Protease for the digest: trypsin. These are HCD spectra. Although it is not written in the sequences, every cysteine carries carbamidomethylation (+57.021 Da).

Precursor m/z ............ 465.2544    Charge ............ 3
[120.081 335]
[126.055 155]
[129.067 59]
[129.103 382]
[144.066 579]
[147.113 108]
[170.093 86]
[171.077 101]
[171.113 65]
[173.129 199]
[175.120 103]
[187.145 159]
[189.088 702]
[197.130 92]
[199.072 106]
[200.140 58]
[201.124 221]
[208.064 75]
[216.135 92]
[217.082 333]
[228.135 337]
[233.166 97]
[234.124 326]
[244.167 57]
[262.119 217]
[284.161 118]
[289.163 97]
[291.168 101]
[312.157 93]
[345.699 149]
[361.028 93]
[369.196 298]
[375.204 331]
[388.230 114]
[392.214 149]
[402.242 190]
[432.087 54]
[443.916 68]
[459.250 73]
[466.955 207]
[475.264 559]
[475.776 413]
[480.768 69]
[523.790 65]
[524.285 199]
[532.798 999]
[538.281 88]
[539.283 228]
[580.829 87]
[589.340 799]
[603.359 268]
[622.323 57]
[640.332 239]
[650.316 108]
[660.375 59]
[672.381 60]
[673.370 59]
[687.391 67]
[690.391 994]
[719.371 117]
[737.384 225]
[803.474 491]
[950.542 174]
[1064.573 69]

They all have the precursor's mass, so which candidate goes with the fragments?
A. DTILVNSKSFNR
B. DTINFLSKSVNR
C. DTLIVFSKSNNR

Final answer: B, DTINFLSKSVNR.

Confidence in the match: 0.99
Assignments:
y1	175.12
y2	289.16
y3	388.23
y4	475.26
y5	603.36
y6	690.39
y6^2	345.70
y7	803.47
y7^2	402.24
y8	950.54
y8^2	475.78
y9^2	532.80
y10^2	589.34
b2	217.08
y6-18	672.38
y6-17	673.37
y9-18^2	523.79
y9-17^2	524.29
y10-17^2	580.83
b2-18	199.07
b3-18	312.16
a2	189.09
prec-18^3	459.25
internal LS-28	173.13
internal IN-28	200.14
internal LS	201.12
internal SK	216.14
internal IN	228.14
internal NF-28	234.12
internal NF	262.12
internal INF	375.20
imm(F)	120.08